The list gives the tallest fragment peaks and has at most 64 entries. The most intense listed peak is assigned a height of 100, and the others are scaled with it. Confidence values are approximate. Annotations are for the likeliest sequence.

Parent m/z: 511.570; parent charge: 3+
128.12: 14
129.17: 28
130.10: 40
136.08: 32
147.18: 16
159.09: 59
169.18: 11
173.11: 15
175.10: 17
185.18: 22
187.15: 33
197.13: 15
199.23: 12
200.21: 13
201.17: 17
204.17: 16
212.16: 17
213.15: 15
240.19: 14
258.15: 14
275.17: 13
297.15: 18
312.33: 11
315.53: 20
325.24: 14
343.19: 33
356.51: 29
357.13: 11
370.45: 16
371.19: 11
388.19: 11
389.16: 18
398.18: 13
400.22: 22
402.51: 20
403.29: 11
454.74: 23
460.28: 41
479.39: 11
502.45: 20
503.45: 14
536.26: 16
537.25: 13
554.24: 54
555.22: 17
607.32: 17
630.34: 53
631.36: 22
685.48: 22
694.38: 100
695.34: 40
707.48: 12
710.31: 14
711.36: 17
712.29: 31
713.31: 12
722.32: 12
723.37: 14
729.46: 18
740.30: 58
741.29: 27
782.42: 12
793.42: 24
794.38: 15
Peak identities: 147.18 (y1), 204.17 (y2), 275.17 (y3), 389.16 (y4), 460.28 (y5), 607.32 (y6), 694.38 (y7), 793.42 (y8), 343.19 (b2), 400.22 (b3), 554.24 (b5), 740.30 (b6), 129.17 (y1-H2O), 130.10 (y1-NH3), 187.15 (y2-NH3), 258.15 (y3-NH3), 536.26 (b5-H2O), 722.32 (b6-H2O), 136.08 (immonium Y), 159.09 (immonium W), 555.22 (b5 isotope), 695.34 (y7 isotope), 741.29 (b6 isotope), 794.38 (y8 isotope)
Likeliest peptide: [Acetyl]-HYGPGWVSM[Oxidation]ANAGK
P(correct): 85%
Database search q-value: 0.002 | Residues whose order the peaks leave open: H1-Y2, P4-G5

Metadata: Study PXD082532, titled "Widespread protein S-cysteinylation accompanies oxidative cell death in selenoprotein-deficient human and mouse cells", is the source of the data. Organisms in this study: Homo sapiens and Mus musculus. Conditions of this sample: extract: in-gel tryptic digest. The enzyme used for digestion was trypsin. Which instrument and fragmentation? Orbitrap Fusion Lumos and HCD. Fragment tolerance: 0.5 m/z.